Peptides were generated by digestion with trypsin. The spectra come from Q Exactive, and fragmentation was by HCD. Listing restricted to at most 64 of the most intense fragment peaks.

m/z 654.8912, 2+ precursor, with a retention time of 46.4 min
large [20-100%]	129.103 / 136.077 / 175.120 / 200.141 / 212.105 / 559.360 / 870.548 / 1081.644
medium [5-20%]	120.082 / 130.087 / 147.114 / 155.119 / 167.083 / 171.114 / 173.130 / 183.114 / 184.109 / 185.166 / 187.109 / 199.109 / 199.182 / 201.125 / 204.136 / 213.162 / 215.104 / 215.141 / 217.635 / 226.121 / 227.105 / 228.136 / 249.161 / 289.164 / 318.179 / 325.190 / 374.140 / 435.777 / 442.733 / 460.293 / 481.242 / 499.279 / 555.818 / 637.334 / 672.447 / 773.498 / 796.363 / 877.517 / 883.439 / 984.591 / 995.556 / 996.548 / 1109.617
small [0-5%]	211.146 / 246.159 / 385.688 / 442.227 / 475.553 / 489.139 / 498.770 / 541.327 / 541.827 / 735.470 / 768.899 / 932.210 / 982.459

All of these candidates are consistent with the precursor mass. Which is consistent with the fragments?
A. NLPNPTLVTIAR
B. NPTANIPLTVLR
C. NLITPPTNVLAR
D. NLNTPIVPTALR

A

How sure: almost certain, 99%
Fragment matches:
* 175.120 = y1
* 246.159 = y2
* 460.293 = y4
* 559.360 = y5
* 672.447 = y6
* 773.498 = y7
* 870.548 = y8
* 435.777 = y8^2
* 984.591 = y9
* 1081.644 = y10
* 541.327 = y10^2
* 228.136 = b2
* 325.190 = b3
* 637.334 = b6
* 200.141 = a2
* 171.114 = int(PT-CO)
* 173.130 = int(VT-CO)
* 183.114 = int(VT-H2O)
* 184.109 = int(PN-CO)
* 185.166 = int(LV-CO)
* 199.109 = int(PT)
* 201.125 = int(VT)
* 211.146 = int(LP)
* 212.105 = int(PN)
* 213.162 = int(LV)
* 215.141 = int(TL)
* 541.827 = y10^2 isotope